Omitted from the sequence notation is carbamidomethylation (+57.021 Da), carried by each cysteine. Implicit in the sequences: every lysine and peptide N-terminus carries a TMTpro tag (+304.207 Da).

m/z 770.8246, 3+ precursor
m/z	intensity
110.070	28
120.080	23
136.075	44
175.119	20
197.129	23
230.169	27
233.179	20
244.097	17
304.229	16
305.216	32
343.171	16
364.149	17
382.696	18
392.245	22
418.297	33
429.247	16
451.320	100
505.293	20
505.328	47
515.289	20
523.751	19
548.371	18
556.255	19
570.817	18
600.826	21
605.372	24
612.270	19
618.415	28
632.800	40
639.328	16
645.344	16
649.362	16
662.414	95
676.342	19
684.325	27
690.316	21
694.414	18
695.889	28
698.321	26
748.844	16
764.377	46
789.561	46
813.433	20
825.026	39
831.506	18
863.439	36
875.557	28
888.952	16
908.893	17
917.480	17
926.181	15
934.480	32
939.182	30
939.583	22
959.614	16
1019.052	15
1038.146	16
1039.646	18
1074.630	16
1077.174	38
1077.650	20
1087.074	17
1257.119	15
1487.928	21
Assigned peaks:
y1: 451.320
y3: 662.414
b2: 505.328
b10^2+: 825.026
intact tag: 305.216
b6: 875.557
b3: 618.415
y5^2+: 605.372
b1: 392.245
ID: SLLSGLLIKDPNK
Certainty: firm, 99%
Formula: C87[13C]21H187N19[15N]6O28; Calculated mass: 2309.4504 Da; Precursor mass error: +0.7 ppm; Matched intensity: 25%; Backbone bonds with an ion: 7 of 12; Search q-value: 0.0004; Protein match: RAC-gamma serine/threonine-protein kinase (AKT3, Q9Y243); Residues: 375-387; Observed mass: 2309.452 Da

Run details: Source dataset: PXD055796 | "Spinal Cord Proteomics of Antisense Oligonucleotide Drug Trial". Organism(s): Homo sapiens. Sample conditions: run type: fraction series; material: spinal cord tissue; extract: high-pH reversed-phase peptide fraction; fraction: 58. The peptides come from proteins digested with trypsin. These are HCD spectra acquired on Orbitrap Astral.